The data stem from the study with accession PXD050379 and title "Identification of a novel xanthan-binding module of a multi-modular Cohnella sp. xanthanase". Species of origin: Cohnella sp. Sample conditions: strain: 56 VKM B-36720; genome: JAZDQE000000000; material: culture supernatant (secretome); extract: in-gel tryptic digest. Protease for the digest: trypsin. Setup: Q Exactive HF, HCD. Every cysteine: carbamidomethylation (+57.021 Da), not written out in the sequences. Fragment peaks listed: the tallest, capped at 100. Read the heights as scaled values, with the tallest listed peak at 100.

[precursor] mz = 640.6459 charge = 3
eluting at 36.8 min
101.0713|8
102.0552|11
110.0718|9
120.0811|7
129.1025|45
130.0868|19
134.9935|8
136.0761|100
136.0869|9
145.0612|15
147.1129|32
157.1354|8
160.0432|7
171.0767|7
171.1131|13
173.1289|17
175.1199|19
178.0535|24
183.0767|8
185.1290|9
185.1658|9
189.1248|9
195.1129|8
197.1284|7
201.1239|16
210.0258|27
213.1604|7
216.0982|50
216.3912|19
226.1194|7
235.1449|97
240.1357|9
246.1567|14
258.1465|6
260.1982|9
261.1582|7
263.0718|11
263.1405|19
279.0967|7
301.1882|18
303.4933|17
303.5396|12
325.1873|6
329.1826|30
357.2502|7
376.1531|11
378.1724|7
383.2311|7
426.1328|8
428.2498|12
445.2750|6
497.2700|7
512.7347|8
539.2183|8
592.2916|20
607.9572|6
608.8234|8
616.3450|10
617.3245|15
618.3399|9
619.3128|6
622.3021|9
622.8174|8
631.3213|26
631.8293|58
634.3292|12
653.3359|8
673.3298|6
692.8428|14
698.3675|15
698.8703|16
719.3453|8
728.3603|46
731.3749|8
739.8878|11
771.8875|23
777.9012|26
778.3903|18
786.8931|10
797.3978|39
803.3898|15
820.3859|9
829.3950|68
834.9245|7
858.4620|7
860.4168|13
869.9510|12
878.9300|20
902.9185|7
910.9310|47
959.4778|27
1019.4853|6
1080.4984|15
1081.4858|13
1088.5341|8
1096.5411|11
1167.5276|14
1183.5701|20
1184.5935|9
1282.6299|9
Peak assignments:
| m/z | ion |
|---|---|
| 147.1129 | y1 |
| 803.3898 | y7 |
| 959.4778 | y9 |
| 1096.5411 | y10 |
| 1183.5701 | y11 |
| 592.2916 | y11^2 |
| 1282.6299 | y12 |
| 698.3675 | y13^2 |
| 771.8875 | y14^2 |
| 829.3950 | y15^2 |
| 910.9310 | y16^2 |
| 263.1405 | b2 |
| 378.1724 | b3 |
| 129.1025 | y1-H2O |
| 130.0868 | y1-NH3 |
| 739.8878 | y14-CH4SO^2 |
| 797.3978 | y15-CH4SO^2 |
| 820.3859 | y15-H2O^2 |
| 878.9300 | y16-CH4SO^2 |
| 719.3453 | b6-H2O |
| 235.1449 | a2 |
| 619.3128 | parent-CH4SO^3 |
| 376.1531 | internal DM(+15.99)I |
| 426.1328 | internal YDM(+15.99) |
| 539.2183 | internal YDM(+15.99)I |
| 101.0713 | immonium Q |
| 102.0552 | immonium E |
| 110.0718 | immonium H |
| 136.0761 | immonium Y |
| 698.8703 | y13^2 isotope |
Peptide call: VYDM(+15.99)IVSHGVEEQNGVK (prob. 0.99)
PTMs: oxidation on M4
Elemental formula: C82H130N22O29S
Calculated mass: 1918.9095 Da
Cleavages seen: 10 of 16
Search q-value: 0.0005
Measured neutral mass: 1918.916 Da